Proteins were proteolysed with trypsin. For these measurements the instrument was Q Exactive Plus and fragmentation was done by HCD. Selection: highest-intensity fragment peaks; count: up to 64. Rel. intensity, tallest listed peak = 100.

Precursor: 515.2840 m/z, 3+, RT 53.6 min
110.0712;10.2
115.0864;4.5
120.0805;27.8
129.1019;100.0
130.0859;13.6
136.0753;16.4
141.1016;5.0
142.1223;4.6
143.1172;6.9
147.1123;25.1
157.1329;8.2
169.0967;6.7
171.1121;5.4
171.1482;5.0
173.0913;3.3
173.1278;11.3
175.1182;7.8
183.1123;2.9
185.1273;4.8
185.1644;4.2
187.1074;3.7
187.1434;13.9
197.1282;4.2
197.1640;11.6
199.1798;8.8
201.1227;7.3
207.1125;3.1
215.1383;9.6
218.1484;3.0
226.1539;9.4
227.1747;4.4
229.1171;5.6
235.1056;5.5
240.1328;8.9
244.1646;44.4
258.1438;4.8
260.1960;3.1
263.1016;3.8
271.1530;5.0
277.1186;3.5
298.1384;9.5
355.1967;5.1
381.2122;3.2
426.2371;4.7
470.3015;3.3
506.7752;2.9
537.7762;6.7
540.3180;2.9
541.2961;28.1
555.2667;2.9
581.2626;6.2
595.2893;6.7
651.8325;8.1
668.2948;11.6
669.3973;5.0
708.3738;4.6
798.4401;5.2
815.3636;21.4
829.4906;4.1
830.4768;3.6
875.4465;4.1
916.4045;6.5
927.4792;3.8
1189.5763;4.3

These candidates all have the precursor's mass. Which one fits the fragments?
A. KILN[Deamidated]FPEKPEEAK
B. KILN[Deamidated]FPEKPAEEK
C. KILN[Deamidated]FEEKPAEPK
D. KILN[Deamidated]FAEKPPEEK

(C)
Ion matches (b and y): 9 for A, 8 for B, 15 for C and 8 for D.

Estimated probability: 0.99
Labelled peaks: 120.0805 (F immonium) | 129.1019 (y1-H2O) | 130.0859 (y1-NH3) | 147.1123 (y1) | 187.1074 (y3²⁺) | 226.1539 (y2-H2O) | 244.1646 (y2) | 271.1530 (y5²⁺) | 298.1384 (PAE internal) | 355.1967 (y3-H2O) | 426.2371 (y4-H2O) | 470.3015 (b4) | 537.7762 (y9²⁺) | 541.2961 (y5) | 595.2893 (y10²⁺) | 651.8325 (y11²⁺) | 669.3973 (y6) | 708.3738 (y12²⁺) | 798.4401 (y7) | 875.4465 (b7) | 927.4792 (y8) | 1189.5763 (y10)